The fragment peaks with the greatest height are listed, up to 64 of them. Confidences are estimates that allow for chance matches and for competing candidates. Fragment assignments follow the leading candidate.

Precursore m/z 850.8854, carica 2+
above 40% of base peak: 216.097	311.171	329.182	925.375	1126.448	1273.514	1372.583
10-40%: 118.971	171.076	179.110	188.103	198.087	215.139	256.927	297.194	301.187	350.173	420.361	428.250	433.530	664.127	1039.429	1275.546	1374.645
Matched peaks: -
Peptide: unassigned
Measured neutral mass: 1699.756 Da

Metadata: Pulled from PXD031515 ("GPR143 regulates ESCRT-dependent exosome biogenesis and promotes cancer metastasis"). Origin (species): Homo sapiens. Instrument of acquisition: Q Exactive.